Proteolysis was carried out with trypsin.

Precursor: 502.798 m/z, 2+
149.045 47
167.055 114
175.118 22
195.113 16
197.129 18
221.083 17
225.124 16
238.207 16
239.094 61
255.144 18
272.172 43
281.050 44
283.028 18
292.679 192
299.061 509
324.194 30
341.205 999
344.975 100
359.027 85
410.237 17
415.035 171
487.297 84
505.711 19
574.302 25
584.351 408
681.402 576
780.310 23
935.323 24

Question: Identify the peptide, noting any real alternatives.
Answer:
1) (pyro)-QIVPPSKPR [0.99]

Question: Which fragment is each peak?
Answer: 175.118 y1; 272.172 y2; 487.297 y4; 584.351 y5; 292.679 y5^2+; 681.402 y6; 341.205 y6^2+; 225.124 b2; 324.194 b3; 255.144 y2-NH3; 197.129 a2; 195.113 int(PP); 410.237 int(PPSK)

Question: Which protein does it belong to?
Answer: (thale cress) hypothetical protein (AT9943_LOCUS19557, A0A7G2FF39), residues 298 to 306 (shared; other genes: 3).

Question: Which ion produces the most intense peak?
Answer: The peak at m/z 341.205 belongs to y6^2+, i.e. the last 6 residues (PPSKPR), charge 2+.

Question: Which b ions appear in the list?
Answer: b2 and b3.